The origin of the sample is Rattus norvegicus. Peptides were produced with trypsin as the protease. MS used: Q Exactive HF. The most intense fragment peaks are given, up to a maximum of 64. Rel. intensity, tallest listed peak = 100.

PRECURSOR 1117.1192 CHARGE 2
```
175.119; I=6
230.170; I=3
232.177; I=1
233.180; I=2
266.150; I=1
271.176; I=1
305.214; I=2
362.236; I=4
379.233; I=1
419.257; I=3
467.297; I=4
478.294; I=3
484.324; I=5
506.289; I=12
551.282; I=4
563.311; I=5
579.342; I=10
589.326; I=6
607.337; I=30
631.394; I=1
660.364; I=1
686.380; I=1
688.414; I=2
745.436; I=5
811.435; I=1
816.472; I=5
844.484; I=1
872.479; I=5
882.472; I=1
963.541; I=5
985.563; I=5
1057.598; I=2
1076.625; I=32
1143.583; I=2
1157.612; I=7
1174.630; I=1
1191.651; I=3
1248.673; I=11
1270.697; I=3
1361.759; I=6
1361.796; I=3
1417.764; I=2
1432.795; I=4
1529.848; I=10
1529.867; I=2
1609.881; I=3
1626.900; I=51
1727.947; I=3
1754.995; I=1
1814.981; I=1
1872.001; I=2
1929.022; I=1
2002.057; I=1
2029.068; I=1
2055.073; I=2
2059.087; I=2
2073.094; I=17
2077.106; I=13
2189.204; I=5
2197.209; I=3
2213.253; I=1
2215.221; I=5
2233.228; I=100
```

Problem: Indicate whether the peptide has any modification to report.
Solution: Yes, it carries a TMTpro tag on the N-terminus.

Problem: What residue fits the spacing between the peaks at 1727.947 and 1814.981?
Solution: It works out to 87.034, which fits serine (S) (residue mass 87.032).

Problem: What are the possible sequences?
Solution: [TMTpro]-GGSTPPALGDLFAGGFPVLR (confident)

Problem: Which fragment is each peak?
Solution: 175.119 y(1), 266.150 internal PPA, 271.176 y(2)-NH3, 305.214 cleaved tag, 362.236 b(1), 379.233 internal PPAL, 419.257 b(2), 467.297 y(4)-NH3, 478.294 a(3), 484.324 y(4), 506.289 b(3), 551.282 internal PPALGD, 579.342 a(4), 589.326 b(4)-H2O, 607.337 b(4), 631.394 y(5), 686.380 b(5)-H2O, 688.414 y(6), 745.436 y(7), 816.472 y(8), 844.484 a(7), 872.479 b(7), 963.541 y(9), 985.563 b(8), 1076.625 y(10), 1157.612 b(10), 1174.630 y(11)-NH3, 1191.651 y(11), 1248.673 y(12), 1270.697 b(11), 1361.759 y(13), 1417.764 b(12), 1432.795 y(14), 1529.848 y(15), 1609.881 y(16)-NH3, 1626.900 y(16), 1727.947 y(17), 1814.981 y(18), 1872.001 y(19), 2233.228 prec

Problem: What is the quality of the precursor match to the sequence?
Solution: The m/z should be 1117.1186 in theory, so the error is +0.5 ppm.

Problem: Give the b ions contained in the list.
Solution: b1, b2, b3, b4, b7, b8, b10, b11 and b12.